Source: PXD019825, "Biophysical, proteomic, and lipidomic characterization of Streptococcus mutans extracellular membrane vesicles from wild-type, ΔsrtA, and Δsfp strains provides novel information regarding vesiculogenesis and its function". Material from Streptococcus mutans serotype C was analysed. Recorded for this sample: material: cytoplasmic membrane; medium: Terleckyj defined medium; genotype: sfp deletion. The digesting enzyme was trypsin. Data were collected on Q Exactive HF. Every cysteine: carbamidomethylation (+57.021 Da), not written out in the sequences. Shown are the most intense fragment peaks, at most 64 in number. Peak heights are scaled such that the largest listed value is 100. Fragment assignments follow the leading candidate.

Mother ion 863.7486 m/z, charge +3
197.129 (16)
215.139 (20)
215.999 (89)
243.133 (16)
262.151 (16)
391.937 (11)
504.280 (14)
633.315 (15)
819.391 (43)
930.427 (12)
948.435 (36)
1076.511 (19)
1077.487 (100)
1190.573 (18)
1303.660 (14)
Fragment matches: y2 = 262.151 | y4 = 504.280 | y5 = 633.315 | y6 = 819.391 | y7 = 948.435 | y8 = 1077.487 | y9 = 1190.573 | y10 = 1303.660 | b2 = 243.133 | y7-H2O = 930.427 | a2 = 215.139
Candidates:
1) ELESVQTEQLELLEEWEELSR - probable, 90%
PTMs: none
Elemental formula: C112H177N27O43
Calculated monoisotopic mass: 2588.2494 Da
Intensity explained: 69%
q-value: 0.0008
Source protein: ABC transporter, ATP-binding protein (SMU_1431c, Q8DTC1)
Residues: 613-633
Organism: Streptococcus mutans
Observed mass: 2588.224 Da